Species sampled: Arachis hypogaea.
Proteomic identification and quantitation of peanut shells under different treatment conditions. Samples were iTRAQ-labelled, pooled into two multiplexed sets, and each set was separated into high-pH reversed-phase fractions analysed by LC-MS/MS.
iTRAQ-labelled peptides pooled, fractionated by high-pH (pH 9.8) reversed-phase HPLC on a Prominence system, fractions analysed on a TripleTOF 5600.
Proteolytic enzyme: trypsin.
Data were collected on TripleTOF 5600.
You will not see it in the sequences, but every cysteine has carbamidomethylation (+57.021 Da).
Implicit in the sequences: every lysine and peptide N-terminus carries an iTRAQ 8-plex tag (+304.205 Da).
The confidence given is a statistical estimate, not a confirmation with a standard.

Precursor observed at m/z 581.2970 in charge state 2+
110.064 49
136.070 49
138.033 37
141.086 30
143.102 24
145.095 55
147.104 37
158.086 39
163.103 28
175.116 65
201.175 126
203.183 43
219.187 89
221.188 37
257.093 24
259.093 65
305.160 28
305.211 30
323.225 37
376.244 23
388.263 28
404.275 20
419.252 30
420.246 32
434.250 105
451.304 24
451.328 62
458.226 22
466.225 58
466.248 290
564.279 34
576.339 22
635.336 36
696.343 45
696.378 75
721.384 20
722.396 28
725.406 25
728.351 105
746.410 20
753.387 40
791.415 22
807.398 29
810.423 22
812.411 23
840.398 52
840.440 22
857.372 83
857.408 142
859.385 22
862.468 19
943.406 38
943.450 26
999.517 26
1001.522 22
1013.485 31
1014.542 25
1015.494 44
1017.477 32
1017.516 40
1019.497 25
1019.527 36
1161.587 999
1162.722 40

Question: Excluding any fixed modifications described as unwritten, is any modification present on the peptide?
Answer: Modifications to report: none.

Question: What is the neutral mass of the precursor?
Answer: With 1.00728 as the proton mass, (m/z − 1.00728) × 2 = 1160.579 Da.

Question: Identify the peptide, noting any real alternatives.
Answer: EFDGSFR 98%

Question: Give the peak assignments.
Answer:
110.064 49 unassigned
136.070 49 unassigned
138.033 37 unassigned
141.086 30 unassigned
143.102 24 unassigned
145.095 55 unassigned
147.104 37 unassigned
158.086 39 unassigned
163.103 28 unassigned
175.116 65 y1
201.175 126 unassigned
203.183 43 unassigned
219.187 89 unassigned
221.188 37 unassigned
257.093 24 unassigned
259.093 65 unassigned
305.160 28 y2-17
305.211 30 cleaved tag
323.225 37 unassigned
376.244 23 unassigned
388.263 28 unassigned
404.275 20 unassigned
419.252 30 unassigned
420.246 32 unassigned
434.250 105 b1
451.304 24 unassigned
451.328 62 unassigned
458.226 22 unassigned
466.225 58 unassigned
466.248 290 y4
564.279 34 unassigned
576.339 22 unassigned
635.336 36 unassigned
696.343 45 b3
696.378 75 unassigned
721.384 20 unassigned
722.396 28 unassigned
725.406 25 unassigned
728.351 105 unassigned
746.410 20 unassigned
753.387 40 b4
791.415 22 unassigned
807.398 29 unassigned
810.423 22 unassigned
812.411 23 unassigned
840.398 52 b5
840.440 22 unassigned
857.372 83 unassigned
857.408 142 unassigned
859.385 22 unassigned
862.468 19 unassigned
943.406 38 unassigned
943.450 26 unassigned
999.517 26 unassigned
1001.522 22 unassigned
1013.485 31 unassigned
1014.542 25 unassigned
1015.494 44 unassigned
1017.477 32 unassigned
1017.516 40 unassigned
1019.497 25 unassigned
1019.527 36 unassigned
1161.587 999 unassigned
1162.722 40 unassigned

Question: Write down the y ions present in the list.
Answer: y1 and y4.

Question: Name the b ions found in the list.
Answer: b1, b3, b4 and b5.

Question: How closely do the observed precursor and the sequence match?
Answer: The calculated value is m/z 581.2957, and the resulting error is +2.2 ppm.